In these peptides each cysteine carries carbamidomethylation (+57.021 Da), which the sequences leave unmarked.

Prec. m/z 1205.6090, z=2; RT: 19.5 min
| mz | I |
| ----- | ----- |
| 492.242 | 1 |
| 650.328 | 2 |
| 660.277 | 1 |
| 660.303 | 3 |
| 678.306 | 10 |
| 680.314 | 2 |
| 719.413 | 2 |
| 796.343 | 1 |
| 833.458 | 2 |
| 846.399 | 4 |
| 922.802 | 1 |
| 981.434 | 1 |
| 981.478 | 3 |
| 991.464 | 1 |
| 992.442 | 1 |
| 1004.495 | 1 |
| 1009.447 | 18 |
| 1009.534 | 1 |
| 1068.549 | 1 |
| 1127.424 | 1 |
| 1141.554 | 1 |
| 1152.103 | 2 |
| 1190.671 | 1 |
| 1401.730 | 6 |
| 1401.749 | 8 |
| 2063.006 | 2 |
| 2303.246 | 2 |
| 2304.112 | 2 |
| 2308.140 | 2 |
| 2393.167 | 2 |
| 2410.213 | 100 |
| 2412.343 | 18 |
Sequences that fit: {"YLAGSGEPAYPGGPLFNPLGFGTK": "90%"}
Theoretical neutral mass: 2409.2005 Da; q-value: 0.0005; From protein: Chlorophyll a-b binding protein, chloroplastic (Os02g0197600, Q6H748); Protein positions: 186-209; Order not shown by the fragments: Y1-A3, G4-S5, G6-E7, P8-A9, P11-G13, P14-F16, P18-K24
Annotation:
ion	m/z
b5+	492.242
b7-H2O+	660.303
b7+	678.306
y7+	719.413
y8+	833.458
b9+	846.399
b10-H2O+	991.464
b10+	1009.447
y11+	1190.671
y14+	1401.749
y21+	2063.006
prec+	2410.213

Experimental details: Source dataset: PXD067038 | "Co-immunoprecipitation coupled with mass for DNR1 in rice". Origin (species): Oryza sativa. The sample: strain: Zhonghua 11; genotype: pAct::DNR1-Flag transgenic; treatment: anti-Flag co-immunoprecipitation of DNR1-Flag; extract: anti-Flag immunoprecipitate, gel band. Digested with trypsin. The instrument was autoflex, and the fragmentation method was CID.